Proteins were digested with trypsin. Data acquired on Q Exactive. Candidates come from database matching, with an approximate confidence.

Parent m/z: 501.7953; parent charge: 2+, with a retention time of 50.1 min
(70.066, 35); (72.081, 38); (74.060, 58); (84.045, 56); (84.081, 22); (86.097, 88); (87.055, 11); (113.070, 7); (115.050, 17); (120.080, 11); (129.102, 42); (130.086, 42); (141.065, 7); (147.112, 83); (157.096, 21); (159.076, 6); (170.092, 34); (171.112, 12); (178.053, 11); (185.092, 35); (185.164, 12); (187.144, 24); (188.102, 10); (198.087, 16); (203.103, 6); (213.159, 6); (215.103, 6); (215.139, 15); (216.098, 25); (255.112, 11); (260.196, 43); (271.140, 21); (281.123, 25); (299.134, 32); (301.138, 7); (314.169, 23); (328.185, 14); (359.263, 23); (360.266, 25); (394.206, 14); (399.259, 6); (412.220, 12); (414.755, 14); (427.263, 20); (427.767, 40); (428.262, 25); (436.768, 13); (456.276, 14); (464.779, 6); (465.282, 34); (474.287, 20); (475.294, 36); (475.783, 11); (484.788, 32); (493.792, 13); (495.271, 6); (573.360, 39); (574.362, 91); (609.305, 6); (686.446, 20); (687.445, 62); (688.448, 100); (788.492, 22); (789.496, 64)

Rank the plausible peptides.
GGTTLVDVLK (near certain, 99%)

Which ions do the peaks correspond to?
72.081: V immonium, 74.060: T immonium, 84.081: K-NH3 immonium, 86.097: L/I immonium, 87.055: a2, 115.050: b2, 129.102: y1-H2O, 130.086: y1-NH3, 147.112: y1, 188.102: a3, 198.087: b3-H2O, 216.098: b3, 260.196: y2, 299.134: b4-H2O, 314.169: internal VDV, 328.185: internal LVD, 359.263: y3, 412.220: b5-H2O, 456.276: y4-H2O, 474.287: y4, 573.360: y5, 686.446: y6

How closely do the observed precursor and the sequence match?
Error in ppm: +0.3 (calculated m/z 501.7951).

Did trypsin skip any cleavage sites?
Zero.

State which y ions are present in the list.
y1, y2, y3, y4, y5 and y6.